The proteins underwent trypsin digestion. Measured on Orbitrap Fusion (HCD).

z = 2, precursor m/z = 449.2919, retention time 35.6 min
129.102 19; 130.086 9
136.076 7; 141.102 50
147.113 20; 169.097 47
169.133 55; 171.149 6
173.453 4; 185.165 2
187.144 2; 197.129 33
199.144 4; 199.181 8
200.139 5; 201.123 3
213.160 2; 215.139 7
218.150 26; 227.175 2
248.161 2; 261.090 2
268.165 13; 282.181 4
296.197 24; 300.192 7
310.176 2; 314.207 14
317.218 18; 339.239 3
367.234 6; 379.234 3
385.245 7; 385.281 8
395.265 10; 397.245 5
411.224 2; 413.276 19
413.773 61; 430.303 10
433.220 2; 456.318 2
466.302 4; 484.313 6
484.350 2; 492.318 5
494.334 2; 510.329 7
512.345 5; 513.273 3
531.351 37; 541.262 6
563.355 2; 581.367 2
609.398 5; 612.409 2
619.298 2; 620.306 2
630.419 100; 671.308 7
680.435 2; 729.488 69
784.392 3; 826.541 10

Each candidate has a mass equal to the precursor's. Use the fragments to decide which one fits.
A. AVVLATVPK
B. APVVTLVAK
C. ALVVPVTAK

The answer is B, APVVTLVAK. For the b and y ions, the match counts are 3 for A, 14 for B and 5 for C.

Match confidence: secure, 99%
Fragment assignments:
| m/z | ion |
|---|---|
| 129.102 | y1-H2O |
| 130.086 | y1-NH3 |
| 141.102 | a2 |
| 147.113 | y1 |
| 169.097 | b2 |
| 169.133 | PV-CO internal |
| 171.149 | VV-CO internal |
| 185.165 | LV-CO internal |
| 187.144 | TL-CO internal |
| 197.129 | PV internal |
| 199.144 | VV internal |
| 200.139 | y2-H2O |
| 201.123 | y2-NH3 |
| 213.160 | LV internal |
| 215.139 | TL internal |
| 218.150 | y2 |
| 268.165 | b3 |
| 296.197 | PVV internal |
| 300.192 | y3-NH3 |
| 314.207 | VTL internal |
| 317.218 | y3 |
| 339.239 | a4 |
| 367.234 | b4 |
| 385.245 | TLVA internal |
| 397.245 | PVVT internal |
| 413.276 | y4-NH3 |
| 413.773 | y8 2+ |
| 430.303 | y4 |
| 510.329 | PVVTL internal |
| 531.351 | y5 |
| 563.355 | b6-H2O |
| 581.367 | b6 |
| 609.398 | PVVTLV internal |
| 612.409 | y6-H2O |
| 630.419 | y6 |
| 680.435 | b7 |
| 729.488 | y7 |
| 826.541 | y8 |